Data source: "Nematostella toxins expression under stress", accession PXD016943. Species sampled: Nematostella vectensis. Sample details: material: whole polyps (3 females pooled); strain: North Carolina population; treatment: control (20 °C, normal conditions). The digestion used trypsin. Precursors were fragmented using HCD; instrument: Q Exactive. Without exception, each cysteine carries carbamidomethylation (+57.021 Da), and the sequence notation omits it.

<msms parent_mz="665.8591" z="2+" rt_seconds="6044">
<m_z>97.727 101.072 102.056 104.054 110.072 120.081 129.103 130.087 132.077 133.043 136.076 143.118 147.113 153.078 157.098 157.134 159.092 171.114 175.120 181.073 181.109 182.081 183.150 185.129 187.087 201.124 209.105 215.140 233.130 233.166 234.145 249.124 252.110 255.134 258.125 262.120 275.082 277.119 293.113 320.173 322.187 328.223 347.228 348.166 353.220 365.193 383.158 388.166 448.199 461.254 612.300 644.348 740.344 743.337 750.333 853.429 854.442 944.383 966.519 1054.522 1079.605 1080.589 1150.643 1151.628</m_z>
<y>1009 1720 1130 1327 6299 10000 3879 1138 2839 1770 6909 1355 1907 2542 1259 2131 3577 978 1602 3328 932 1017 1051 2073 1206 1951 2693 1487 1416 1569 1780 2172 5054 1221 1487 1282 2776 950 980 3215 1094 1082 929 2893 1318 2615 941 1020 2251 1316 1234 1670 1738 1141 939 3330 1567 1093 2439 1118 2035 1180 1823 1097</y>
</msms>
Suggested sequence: [Carbamyl]-HAILQAVHENR (0.80)
Interpreted peaks:
101.07,immonium Q
102.06,immonium E
110.07,immonium H
153.08,a1
175.12,y1
181.07,b1
252.11,b2
365.19,b3
853.43,y7
966.52,y8
1079.61,y9
1150.64,y10